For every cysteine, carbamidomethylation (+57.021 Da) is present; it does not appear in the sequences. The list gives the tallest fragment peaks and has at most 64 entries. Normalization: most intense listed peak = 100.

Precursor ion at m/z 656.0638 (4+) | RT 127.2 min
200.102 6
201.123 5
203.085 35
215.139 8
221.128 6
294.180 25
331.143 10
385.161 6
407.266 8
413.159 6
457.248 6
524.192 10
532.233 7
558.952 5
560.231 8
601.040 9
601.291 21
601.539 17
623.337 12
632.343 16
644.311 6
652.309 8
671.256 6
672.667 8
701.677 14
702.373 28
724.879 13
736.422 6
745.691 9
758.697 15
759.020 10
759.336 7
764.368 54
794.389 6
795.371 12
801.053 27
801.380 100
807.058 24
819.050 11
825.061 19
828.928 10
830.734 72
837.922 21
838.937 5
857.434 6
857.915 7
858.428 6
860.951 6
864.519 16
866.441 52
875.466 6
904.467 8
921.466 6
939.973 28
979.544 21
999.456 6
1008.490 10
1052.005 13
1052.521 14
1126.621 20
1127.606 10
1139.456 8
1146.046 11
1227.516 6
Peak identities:
  830.73 y22^3
  764.37 y20^3
  866.44 y15^2
  203.09 b2
  939.97 y16^2
  294.18 y2
  807.06 y21^3
  837.92 y14^2
  979.54 y8
  1126.62 y9
  632.34 y10^2
  864.52 y7
  701.68 y18^3
  1052.01 y18^2
  724.88 y12^2
  623.34 y5
  1146.05 y20^2
  331.14 b3
  828.93 y14-18^2
  1008.49 y17^2
  407.27 y3
  672.67 y17^3
  857.92 y15-17^2
  736.42 y6
  857.43 y15-18^2
  200.10 int. AQ
  1227.52 b12-17
  413.16 int. GMSH
  558.95 y14^3
  201.12 int. IS
Best match: MAQGMSHFGPEANHFDKISELFK
Confidence: 0.99
Runners-up: none in contention
Modified residues: none
Theoretical neutral mass: 2620.2203 Da
Precursor mass error: +2.2 ppm
Protein: Phosphoribulokinase (JAZ07_12800, A0A9E4KE05)
Residues: 56-78
Measured neutral mass: 2620.226 Da

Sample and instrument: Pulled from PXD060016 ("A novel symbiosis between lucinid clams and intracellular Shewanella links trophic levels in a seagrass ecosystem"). Sample details: organism: Loripes orbiculatus with symbionts (Candidatus Thiodiazotropha taylori, Shewanella sp.); material: gill tissue; setting: intertidal seagrass sediment. Proteins were subjected to digestion with trypsin. Setup: Q Exactive HF, HCD.